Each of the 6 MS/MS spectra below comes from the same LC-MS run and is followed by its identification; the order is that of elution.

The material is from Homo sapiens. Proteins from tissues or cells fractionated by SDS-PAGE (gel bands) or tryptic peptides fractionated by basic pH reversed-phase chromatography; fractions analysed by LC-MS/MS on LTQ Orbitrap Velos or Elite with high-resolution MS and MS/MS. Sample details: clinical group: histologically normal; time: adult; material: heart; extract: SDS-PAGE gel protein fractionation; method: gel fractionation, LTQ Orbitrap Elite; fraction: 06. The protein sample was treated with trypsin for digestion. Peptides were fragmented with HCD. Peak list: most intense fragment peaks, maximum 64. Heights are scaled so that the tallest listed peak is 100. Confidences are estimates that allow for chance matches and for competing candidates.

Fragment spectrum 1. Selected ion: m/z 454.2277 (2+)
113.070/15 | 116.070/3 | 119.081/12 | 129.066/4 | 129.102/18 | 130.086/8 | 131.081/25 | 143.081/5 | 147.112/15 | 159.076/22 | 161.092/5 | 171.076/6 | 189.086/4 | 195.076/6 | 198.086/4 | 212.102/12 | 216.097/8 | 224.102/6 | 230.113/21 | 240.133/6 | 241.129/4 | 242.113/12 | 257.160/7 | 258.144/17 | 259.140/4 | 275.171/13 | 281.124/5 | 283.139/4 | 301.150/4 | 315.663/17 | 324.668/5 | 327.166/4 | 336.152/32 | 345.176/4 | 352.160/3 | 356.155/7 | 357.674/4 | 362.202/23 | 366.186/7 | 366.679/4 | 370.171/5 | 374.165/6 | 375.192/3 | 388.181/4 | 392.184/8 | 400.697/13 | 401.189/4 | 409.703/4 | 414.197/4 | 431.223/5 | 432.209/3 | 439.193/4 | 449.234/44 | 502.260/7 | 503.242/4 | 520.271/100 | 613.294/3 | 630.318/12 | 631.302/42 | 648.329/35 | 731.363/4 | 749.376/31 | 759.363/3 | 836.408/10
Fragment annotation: y1 +K (147.112) | y2 +Q (275.171) | y3 +S (362.202) | y4 +S (449.234) | y5 +A (520.271) | y6 +Q (648.329) | y6 2+ (324.668) | y7 +T (749.376) | y7 2+ (375.192) | y8 +S (836.408) | b2 +AS (159.076) | b4 +TQ (388.181) | y1-H2O (129.102) | y1-NH3 (130.086) | y2-H2O (257.160) | y2-NH3 (258.144) | y3-NH3 (345.176) | y4-H2O (431.223) | y4-NH3 (432.209) | y5-H2O (502.260) | y5-NH3 (503.242) | y6-H2O (630.318) | y6-NH3 (631.302) | y6-H2O 2+ (315.663) | y7-H2O (731.363) | y7-H2O 2+ (366.186) | y7-NH3 2+ (366.679) | y8-H2O 2+ (409.703) | b3-H2O (242.113) | b4-H2O (370.171) | a2 (131.081) | internal-ST-CO (161.092) | internal-ST-H2O (171.076) | internal-ST (189.086) | internal-SQ-H2O (198.086) | internal-TQ-H2O (212.102) | internal-SQ (216.097) | internal-TQ (230.113) | internal-TQA-H2O (283.139) | internal-TQA (301.150) | internal-QASS (374.165)
Candidate peptides:
1) ASTQASSQK, probability 99%
Error: +0.2 ppm

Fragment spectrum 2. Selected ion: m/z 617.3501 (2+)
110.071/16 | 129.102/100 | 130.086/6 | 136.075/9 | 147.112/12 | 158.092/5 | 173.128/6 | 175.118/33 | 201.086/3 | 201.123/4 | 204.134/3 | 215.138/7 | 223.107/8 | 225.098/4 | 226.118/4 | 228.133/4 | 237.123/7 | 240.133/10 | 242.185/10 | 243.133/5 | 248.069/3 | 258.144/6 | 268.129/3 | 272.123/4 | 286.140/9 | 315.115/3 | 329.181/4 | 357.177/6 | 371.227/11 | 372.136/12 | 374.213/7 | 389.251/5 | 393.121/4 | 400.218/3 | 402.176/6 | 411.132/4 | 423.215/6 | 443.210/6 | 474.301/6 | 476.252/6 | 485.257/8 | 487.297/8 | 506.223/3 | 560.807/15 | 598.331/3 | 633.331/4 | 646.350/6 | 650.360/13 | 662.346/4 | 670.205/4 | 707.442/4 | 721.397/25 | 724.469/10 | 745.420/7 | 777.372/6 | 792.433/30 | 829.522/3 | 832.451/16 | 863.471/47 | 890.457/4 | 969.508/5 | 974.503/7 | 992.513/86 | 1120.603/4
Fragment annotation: y1 +R (175.118) | y3 +AQ (374.213) | y4 +I (487.297) | y5 +Y (650.360) | y6 +A (721.397) | y7 +A (792.433) | y8 +A (863.471) | y9 +E (992.513) | y10 +K (1120.603) | y10 2+ (560.807) | b2 +IK (242.185) | b3 +E (371.227) | y1-NH3 (158.092) | y5-NH3 (633.331) | y9-H2O (974.503) | internal-EA (201.086) | internal-KE-H2O (240.133) | internal-KE (258.144) | internal-EAA (272.123) | internal-KEA (329.181) | internal-KEAA (400.218) | internal-YIAQ (476.252) | imm. Y (136.075)
Candidate peptides:
1) IKEAAAYIAQR, probability 99%
Error: -1.7 ppm

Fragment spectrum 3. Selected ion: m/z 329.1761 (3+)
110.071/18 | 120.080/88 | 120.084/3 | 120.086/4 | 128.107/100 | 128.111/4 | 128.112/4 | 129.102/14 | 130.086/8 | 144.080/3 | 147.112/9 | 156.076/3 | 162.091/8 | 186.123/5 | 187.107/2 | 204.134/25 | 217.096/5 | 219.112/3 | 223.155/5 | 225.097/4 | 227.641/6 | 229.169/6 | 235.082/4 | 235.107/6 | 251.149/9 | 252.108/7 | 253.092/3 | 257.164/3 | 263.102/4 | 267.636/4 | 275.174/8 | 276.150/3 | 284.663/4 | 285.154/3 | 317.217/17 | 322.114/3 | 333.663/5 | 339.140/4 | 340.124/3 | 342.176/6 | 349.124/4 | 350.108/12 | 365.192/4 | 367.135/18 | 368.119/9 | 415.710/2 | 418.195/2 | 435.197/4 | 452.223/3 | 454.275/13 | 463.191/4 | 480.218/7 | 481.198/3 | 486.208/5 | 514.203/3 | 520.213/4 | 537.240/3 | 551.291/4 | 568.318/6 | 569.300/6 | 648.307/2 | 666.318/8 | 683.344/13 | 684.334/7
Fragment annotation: y1 +K (147.112) | y2 +G (204.134) | y3 +L (317.217) | y4 +H (454.275) | y4 2+ (227.641) | y5 +N (568.318) | y5 2+ (284.663) | y6 +D (683.344) | y6 2+ (342.176) | y7 2+ +F (415.710) | b3 +(ac)-LFD (418.195) | y1-H2O (129.102) | y1-NH3 (130.086) | y2-H2O (186.123) | y2-NH3 (187.107) | y5-NH3 (551.291) | y5-NH3 2+ (276.150) | y6-NH3 (666.318) | y6-NH3 2+ (333.663) | a1 (128.107) | a2 (275.174) | internal-HL-CO (223.155) | internal-FD-CO (235.107) | internal-HL (251.149) | internal-NH (252.108) | internal-FD (263.102) | internal-NHL (365.192) | internal-DNH (367.135) | internal-DNHL (480.218) | internal-FDNH (514.203) | imm. H (110.071) | imm. F (120.080)
Candidate peptides:
1) (ac)-LFDNHLGK, probability 99%
Error: +3.6 ppm

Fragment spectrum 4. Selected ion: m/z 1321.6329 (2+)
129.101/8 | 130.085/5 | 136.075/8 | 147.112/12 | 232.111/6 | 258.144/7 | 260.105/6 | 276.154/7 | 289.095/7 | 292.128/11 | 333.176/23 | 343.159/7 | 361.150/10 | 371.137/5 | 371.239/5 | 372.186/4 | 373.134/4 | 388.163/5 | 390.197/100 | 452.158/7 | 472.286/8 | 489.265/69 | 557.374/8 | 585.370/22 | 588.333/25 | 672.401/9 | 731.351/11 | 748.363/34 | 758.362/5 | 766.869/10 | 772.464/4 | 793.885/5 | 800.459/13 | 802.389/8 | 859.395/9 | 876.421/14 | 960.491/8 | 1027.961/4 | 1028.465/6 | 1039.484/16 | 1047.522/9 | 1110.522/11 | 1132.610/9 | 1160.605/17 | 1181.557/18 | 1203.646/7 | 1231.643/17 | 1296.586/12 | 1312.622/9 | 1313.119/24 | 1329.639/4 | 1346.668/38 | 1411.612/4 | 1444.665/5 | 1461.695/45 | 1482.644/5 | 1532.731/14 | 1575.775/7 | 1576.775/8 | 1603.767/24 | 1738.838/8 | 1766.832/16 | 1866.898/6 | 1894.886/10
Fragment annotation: y1 +K (147.112) | y2 +E (276.154) | y3 +G (333.176) | y4 +G (390.197) | y5 +V (489.265) | y6 +V (588.333) | y7 +C(cam) (748.363) | y8 +Q (876.421) | y9 +Y (1039.484) | y10 +A (1110.522) | y11 +A (1181.557) | y12 +D (1296.586) | y13 +D (1411.612) | y14 +A (1482.644) | b3 +RTL (371.239) | b4 +T (472.286) | b5 +I (585.370) | b6 +S (672.401) | b7 +Q (800.459) | b8 +C(cam) (960.491) | b9 +S (1047.522) | b10 +L (1160.605) | b11 +A (1231.643) | b12 +D (1346.668) | b13 +D (1461.695) | b13 2+ (731.351) | b14 +A (1532.731) | b14 2+ (766.869) | b15 +A (1603.767) | b15 2+ (802.389) | b16 +Y (1766.832) | b17 +Q (1894.886) | b18 2+ +C(cam) (1027.961) | y1-H2O (129.101) | y1-NH3 (130.085) | y2-H2O (258.144) | y4-H2O (372.186) | y8-NH3 (859.395) | b12-NH3 (1329.639) | b13-NH3 (1444.665) | b14-NH3 2+ (758.362) | a5 (557.374) | a7 (772.464) | a10 (1132.610) | a11 (1203.646) | a15 (1575.775) | a16 (1738.838) | a17 (1866.898) | precursor-H2O 2+ (1312.622) | precursor-NH3 2+ (1313.119) | internal-C(cam)V-CO (232.111) | internal-C(cam)V (260.105) | internal-QC(cam) (289.095) | internal-YQ (292.128) | internal-VGGE (343.159) | internal-C(cam)SL (361.150) | internal-ADDA (373.134) | internal-QC(cam)V (388.163) | internal-YQC(cam) (452.158) | imm. Y (136.075) | b18 2+ iso1 (1028.465) | a15 iso1 (1576.775)
Candidate peptides:
1) RTLTISQC(cam)SLADDAAYQC(cam)VVGGEK, probability 99%
Error: +1.4 ppm

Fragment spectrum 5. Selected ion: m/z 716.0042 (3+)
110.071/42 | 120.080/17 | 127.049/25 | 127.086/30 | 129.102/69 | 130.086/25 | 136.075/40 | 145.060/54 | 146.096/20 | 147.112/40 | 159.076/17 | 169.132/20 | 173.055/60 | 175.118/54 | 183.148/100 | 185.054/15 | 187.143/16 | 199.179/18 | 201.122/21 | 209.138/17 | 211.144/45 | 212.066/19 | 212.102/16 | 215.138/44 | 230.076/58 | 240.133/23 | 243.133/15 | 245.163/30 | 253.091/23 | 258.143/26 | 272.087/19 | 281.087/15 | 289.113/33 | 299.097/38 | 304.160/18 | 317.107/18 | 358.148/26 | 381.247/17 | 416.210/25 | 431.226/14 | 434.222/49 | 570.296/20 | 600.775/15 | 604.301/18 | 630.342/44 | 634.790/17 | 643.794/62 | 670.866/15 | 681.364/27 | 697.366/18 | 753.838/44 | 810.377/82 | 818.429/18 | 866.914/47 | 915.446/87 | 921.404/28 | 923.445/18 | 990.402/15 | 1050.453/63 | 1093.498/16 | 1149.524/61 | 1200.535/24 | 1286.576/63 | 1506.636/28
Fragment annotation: y1 +K (147.112) | y4 +GTE (434.222) | y6 +PV (630.342) | y8 +MC(cam) (921.404) | y9 +E (1050.453) | y10 +V (1149.524) | y11 +H (1286.576) | y11 2+ (643.794) | y13 2+ +GY (753.838) | y14 2+ +I (810.377) | y15 2+ +I (866.914) | y16 2+ +P (915.446) | b2 +N(deam)G (173.055) | b3 +G (230.076) | b4 +S (317.107) | y1-H2O (129.102) | y1-NH3 (130.086) | y2-H2O (258.143) | y4-H2O (416.210) | y11-H2O 2+ (634.790) | b3-H2O (212.066) | b4-H2O (299.097) | a2 (145.060) | a4 (289.113) | internal-GT (159.076) | internal-PI-CO (183.148) | internal-PI (211.144) | internal-GYH (358.148) | internal-PIIG (381.247) | internal-PIIGYH (681.364) | imm. H (110.071) | imm. Y (136.075)
Candidate peptides:
1) N(deam)GGSPIIGYHVEMC(cam)PVGTEK, probability 99%
Error: +1.7 ppm

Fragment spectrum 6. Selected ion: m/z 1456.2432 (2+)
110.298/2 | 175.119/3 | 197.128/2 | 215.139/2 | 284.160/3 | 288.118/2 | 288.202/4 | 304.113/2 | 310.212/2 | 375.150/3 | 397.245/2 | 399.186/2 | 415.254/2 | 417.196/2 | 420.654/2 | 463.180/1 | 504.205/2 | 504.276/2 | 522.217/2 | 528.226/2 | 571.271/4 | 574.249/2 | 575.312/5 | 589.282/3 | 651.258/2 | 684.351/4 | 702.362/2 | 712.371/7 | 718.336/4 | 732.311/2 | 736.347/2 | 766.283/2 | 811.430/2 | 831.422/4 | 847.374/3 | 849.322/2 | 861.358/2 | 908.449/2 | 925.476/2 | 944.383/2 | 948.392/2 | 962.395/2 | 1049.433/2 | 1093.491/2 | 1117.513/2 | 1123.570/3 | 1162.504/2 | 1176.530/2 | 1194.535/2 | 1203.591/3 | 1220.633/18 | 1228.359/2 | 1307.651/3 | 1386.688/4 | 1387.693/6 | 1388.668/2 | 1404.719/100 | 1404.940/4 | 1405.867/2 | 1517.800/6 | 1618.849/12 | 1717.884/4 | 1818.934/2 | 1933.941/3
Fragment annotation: y1 +R (175.119) | y2 +I (288.202) | y4 +SE (504.276) | y5 +A (575.312) | y6 +H (712.371) | y7 +V (811.430) | y8 +N (925.476) | y10 +PT (1123.570) | y11 +P (1220.633) | y12 +S (1307.651) | y13 +P (1404.719) | y14 +I (1517.800) | y15 +T (1618.849) | b2 +IT (215.139) | b4 +IS (415.254) | b7 +TDA (702.362) | b10 +FED (1093.491) | b11 +T (1194.535) | y8-NH3 (908.449) | y13-NH3 (1387.693) | b2-H2O (197.128) | b3-H2O (310.212) | b4-H2O (397.245) | b7-H2O (684.351) | b8-H2O (831.422) | b11-H2O (1176.530) | internal-TDA (288.118) | internal-STD (304.113) | internal-STDA (375.150) | internal-ISTD (417.196) | internal-DAFE (463.180)
Candidate peptides:
1) ITISTDAFEDTVTIPSPPTNVHASEIR, probability 99%
Error: +3.7 ppm